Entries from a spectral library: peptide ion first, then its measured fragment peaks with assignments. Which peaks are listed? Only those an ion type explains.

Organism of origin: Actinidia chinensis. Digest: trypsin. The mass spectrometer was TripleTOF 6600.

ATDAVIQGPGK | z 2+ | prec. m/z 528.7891
```
145.0981 : 0.19 "a2"
147.1133 : 0.06 "y1"
155.0787 : 0.04 "b2-H2O"
173.0934 : 0.17 "b2"
270.1037 : 0.15 "b3-H2O"
288.1165 : 0.11 "b3"
358.2107 : 0.36 "y4"
359.1558 : 0.37 "b4"
458.2248 : 0.33 "b5"
486.2693 : 0.31 "y5"
519.7814 : 0.08 "prec-H2O(2+)"
571.3054 : 0.06 "b6"
599.3495 : 0.71 "y6"
682.3447 : 0.04 "b7-NH3"
698.4189 : 0.64 "y7"
699.3690 : 0.08 "b7"
738.3816 : 0.06 "b8-H2O"
769.4561 : 0.27 "y8"
884.4857 : 1.00 "y9"
```
Assignment confidence: 0.99

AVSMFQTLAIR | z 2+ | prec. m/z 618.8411
```
120.0798 : 0.09 "imm(F)"
143.1199 : 0.25 "a2"
171.1096 : 0.29 "b2"
240.1388 : 0.09 "b3-H2O"
258.1451 : 0.18 "b3"
407.1751 : 0.05 "int MFQ"
472.3287 : 0.13 "y4"
533.7953 : 0.09 "y9(2+)"
573.3727 : 0.16 "y5"
701.4337 : 0.35 "y6"
848.4939 : 0.67 "y7"
860.4260 : 0.05 "b8-H2O"
979.5412 : 0.25 "y8"
1044.5717 : 0.02 "b10-H2O"
1049.5416 : 0.04 "y9-NH3"
1066.5648 : 1.00 "y9"
```
Assignment confidence: 0.99